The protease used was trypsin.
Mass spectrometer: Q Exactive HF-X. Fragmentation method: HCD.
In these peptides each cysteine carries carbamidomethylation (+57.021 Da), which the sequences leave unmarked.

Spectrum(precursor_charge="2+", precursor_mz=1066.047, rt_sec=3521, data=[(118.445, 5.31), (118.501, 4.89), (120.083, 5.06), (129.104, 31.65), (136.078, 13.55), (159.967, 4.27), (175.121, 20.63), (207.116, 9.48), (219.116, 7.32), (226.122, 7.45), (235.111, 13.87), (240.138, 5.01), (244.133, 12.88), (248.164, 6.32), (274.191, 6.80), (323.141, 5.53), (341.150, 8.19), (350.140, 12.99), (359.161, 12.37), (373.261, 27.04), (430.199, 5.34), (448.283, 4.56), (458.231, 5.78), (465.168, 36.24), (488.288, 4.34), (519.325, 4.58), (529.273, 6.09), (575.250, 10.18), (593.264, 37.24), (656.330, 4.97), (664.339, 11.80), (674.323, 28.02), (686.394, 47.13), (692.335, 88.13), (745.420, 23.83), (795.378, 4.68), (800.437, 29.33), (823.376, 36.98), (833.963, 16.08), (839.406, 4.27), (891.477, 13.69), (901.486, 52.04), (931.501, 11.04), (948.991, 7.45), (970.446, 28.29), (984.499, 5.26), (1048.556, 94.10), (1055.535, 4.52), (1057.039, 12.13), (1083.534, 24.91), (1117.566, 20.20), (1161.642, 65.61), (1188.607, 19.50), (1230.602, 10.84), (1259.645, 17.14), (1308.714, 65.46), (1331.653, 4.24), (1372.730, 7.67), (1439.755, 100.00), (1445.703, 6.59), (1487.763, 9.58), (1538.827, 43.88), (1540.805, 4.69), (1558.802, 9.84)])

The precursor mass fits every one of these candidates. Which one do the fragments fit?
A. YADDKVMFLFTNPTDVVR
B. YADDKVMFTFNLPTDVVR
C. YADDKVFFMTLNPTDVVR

Answer: A
Matches among the b and y ions: 26 for A, 21 for B and 20 for C.

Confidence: secure
Labelled peaks: F immonium (120.083); Y immonium (136.078); y1 (175.121); a2 (207.116); b2 (235.111); internal DK (244.133); y2 (274.191); b3 (350.140); internal DDK (359.161); y3 (373.261); internal ADDK (430.199); internal DDKV (458.231); b4 (465.168); y4 (488.288); b5-H2O (575.250); b5 (593.264); a6 (664.339); b6-H2O (674.323); y6 (686.394); b6 (692.335); a7 (795.378); y7 (800.437); b7 (823.376); y14++ (833.963); y15++ (891.477); y8 (901.486); y16++ (948.991); b8 (970.446); y9 (1048.556); a9 (1055.535); prec-H2O++ (1057.039); b9 (1083.534); y10 (1161.642); b10 (1230.602); y11 (1308.714); b11 (1331.653); y12 (1439.755); b12 (1445.703); y13 (1538.827)